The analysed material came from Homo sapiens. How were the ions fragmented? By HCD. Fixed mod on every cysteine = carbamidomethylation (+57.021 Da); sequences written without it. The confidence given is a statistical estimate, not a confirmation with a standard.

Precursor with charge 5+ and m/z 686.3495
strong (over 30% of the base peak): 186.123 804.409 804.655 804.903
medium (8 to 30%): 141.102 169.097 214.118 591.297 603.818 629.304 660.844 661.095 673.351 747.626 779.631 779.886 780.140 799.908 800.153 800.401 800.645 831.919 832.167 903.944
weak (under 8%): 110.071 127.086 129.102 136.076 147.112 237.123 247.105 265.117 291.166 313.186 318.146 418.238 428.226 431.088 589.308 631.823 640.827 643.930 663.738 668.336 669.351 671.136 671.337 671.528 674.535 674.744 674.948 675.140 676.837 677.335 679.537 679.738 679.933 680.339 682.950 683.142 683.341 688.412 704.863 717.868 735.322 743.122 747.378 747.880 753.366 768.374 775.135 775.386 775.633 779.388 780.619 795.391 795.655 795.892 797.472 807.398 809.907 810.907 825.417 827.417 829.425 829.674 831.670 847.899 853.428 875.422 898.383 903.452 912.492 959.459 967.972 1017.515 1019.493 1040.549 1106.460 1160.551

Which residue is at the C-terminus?
Lysine, symbol K.

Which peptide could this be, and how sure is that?
  NVVEVREEHSSKVQTSLCPAHQDKLQHGSK: very strong

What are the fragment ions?
imm. H (110.071) | y1-H2O (129.102) | y1 (147.112) | a2 (186.123) | b2 (214.118) | y3 (291.166) | b3 (313.186) | y4 (428.226) | y10++ (589.308) | y12++ (673.351) | int PAHQDK (677.335) | precursor-NH3^5 (682.950) | b13++ (747.378) | b13++ isotope (747.880) | y13++ (753.366) | y21+++ (779.388) | y7 (797.472) | y14++ (809.907) | y15++ (853.428) | y16++ (903.944) | y8 (912.492) | y17-NH3++ (959.459) | y17++ (967.972) | y18++ (1017.515) | y9 (1040.549)

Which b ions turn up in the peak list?
b2, b3 and b13.